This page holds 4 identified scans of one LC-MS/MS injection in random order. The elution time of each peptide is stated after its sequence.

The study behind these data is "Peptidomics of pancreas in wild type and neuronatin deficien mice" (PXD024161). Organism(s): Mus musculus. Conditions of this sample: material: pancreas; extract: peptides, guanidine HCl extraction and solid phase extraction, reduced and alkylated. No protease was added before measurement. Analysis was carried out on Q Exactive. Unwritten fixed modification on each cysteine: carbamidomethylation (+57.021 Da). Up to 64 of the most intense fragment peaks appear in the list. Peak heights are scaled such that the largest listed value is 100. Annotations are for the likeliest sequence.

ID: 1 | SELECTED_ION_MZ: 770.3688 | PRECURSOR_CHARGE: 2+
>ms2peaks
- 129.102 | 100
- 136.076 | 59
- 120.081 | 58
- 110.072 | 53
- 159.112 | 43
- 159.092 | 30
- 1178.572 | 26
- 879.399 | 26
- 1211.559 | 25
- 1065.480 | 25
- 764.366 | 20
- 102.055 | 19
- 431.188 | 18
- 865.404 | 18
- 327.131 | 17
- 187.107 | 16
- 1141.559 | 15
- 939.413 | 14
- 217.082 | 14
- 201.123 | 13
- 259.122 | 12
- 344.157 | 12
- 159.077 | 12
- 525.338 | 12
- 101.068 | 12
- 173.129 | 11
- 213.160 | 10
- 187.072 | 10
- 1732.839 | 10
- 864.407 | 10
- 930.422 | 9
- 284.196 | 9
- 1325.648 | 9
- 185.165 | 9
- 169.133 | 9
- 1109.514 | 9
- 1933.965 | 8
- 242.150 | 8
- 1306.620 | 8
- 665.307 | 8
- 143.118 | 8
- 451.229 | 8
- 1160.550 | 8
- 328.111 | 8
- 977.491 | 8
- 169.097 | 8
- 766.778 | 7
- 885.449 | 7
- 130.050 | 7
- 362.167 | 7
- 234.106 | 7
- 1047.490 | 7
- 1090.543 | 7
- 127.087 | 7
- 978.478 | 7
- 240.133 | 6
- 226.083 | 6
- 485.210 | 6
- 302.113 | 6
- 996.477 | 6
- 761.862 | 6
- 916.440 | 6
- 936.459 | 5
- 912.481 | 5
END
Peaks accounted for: {"234.106": "y2 +NT", "362.167": "y3 +Q", "665.307": "b5", "764.366": "b6 +V", "879.399": "b7 +D", "1065.480": "b8 +W", "1178.572": "b9 +I", "1306.620": "b10 +Q", "102.055": "y1-H2O", "217.082": "y2-NH3", "344.157": "y3-H2O", "485.210": "b4-NH3", "1160.550": "b9-H2O", "761.862": "parent-NH3²⁺", "136.076": "immonium Y", "159.092": "immonium W"}
Proposed peptides:
1) KVCNYVDWIQNT (prob. 99%)
Recorded at 51.7 min

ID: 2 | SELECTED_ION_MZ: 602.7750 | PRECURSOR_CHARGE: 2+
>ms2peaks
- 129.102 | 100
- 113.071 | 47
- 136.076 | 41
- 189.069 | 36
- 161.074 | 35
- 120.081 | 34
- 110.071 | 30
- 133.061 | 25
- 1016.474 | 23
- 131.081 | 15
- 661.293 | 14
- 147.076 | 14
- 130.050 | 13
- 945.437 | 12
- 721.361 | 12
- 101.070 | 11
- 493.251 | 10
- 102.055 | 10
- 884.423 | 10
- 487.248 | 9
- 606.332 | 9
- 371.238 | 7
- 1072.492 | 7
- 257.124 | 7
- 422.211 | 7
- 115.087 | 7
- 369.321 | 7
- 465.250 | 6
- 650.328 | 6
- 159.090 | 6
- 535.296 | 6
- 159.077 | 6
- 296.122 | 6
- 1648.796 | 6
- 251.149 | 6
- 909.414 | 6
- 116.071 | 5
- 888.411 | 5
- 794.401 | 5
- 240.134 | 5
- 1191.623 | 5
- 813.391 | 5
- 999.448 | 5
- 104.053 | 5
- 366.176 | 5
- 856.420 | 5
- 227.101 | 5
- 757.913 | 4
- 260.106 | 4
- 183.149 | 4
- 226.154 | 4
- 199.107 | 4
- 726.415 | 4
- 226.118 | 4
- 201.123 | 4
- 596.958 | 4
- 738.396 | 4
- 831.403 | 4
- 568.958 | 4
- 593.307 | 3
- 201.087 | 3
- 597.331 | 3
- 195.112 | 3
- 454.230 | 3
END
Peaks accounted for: {"133.061": "y1 +N", "296.122": "y2 +Y", "661.293": "y5 +HID", "831.403": "y7 +AV", "888.411": "y8 +G", "945.437": "y9 +G", "1016.474": "y10 +A", "189.069": "b2 +GM", "260.106": "b3 +A", "794.401": "b9", "909.414": "b10 +D", "1072.492": "b11 +Y", "813.391": "y7-H2O", "999.448": "y10-NH3", "161.074": "a2", "257.124": "int. AGGA", "366.176": "int. HID", "104.053": "immonium M", "110.071": "immonium H", "136.076": "immonium Y"}
Proposed peptides:
1) GMAGGAVHIDYN (prob. 99%)
Recorded at 38.7 min

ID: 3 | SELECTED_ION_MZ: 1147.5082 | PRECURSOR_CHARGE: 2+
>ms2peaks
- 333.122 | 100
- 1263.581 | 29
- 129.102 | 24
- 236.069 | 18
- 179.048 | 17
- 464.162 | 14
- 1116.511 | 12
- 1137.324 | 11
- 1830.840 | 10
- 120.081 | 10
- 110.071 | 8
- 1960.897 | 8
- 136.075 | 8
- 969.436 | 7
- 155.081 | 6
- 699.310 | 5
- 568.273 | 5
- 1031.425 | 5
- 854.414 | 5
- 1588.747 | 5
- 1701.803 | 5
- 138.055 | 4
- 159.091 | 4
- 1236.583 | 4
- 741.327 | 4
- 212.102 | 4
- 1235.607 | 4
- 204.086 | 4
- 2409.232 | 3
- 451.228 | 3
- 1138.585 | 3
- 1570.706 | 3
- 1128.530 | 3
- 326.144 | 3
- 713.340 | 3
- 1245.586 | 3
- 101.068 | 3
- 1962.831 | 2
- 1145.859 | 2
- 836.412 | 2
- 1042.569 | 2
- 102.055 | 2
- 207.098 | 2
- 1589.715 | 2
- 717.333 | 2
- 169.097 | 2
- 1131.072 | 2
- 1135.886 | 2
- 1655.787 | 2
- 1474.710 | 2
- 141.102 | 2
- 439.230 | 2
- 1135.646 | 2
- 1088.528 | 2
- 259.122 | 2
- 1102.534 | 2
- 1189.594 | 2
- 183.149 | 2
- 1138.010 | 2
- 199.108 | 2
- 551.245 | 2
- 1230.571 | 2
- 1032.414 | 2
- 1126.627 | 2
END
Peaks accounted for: {"179.048": "y1 +C", "236.069": "y2 +G", "333.122": "y3 +P", "464.162": "y4 +M", "1031.425": "y10", "741.327": "b7", "854.414": "b8 +L", "969.436": "b9 +D", "1116.511": "b10 +F", "1263.581": "b11 +F", "1701.803": "b16", "1830.840": "b17 +E", "836.412": "b8-H2O", "1570.706": "b15-H2O", "713.340": "a7", "155.081": "int. PG", "212.102": "int. PN", "326.144": "int. PNGG", "439.230": "int. PNGGI", "568.273": "int. PNGGIE", "102.055": "immonium E", "110.071": "immonium H", "120.081": "immonium F"}
Proposed peptides:
1) MSQTVGHLDFFPNGGIEMPGC (prob. 99%)
Recorded at 65.3 min

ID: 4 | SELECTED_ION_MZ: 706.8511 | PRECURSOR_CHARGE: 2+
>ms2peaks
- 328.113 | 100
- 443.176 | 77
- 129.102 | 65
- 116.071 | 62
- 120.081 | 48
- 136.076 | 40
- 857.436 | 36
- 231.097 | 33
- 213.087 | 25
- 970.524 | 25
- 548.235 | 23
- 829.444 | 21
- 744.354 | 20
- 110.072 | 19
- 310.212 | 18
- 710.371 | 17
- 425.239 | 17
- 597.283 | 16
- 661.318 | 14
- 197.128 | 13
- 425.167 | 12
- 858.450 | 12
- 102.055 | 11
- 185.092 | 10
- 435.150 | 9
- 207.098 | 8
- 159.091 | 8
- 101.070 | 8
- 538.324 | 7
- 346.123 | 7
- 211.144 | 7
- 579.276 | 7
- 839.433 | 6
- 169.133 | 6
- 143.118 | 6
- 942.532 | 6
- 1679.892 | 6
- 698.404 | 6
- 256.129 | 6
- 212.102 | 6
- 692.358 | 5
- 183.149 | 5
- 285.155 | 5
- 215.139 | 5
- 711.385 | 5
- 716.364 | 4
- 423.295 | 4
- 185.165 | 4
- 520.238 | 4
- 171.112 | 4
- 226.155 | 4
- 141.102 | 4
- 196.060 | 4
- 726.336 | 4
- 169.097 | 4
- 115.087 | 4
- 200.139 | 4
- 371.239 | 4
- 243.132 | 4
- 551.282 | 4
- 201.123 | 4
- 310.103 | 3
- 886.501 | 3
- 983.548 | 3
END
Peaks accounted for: {"116.071": "y1 +P", "231.097": "y2 +D", "346.123": "y3 +D", "443.176": "y4 +P", "211.144": "b2 +IP", "310.212": "b3 +V", "423.295": "b4 +I", "538.324": "b5 +D", "710.371": "b7 +GD", "857.436": "b8 +F", "970.524": "b9 +I", "213.087": "y2-H2O", "328.113": "y3-H2O", "425.167": "y4-H2O", "692.358": "b7-H2O", "839.433": "b8-H2O", "183.149": "a2", "829.444": "a8", "942.532": "a9", "169.133": "int. PV-CO", "197.128": "int. PV", "425.239": "int. PVID", "435.150": "int. DGDF", "597.283": "int. PVIDGD", "120.081": "immonium F"}
Proposed peptides:
1) IPVIDGDFIPDDP (prob. 99%)
Recorded at 69.3 min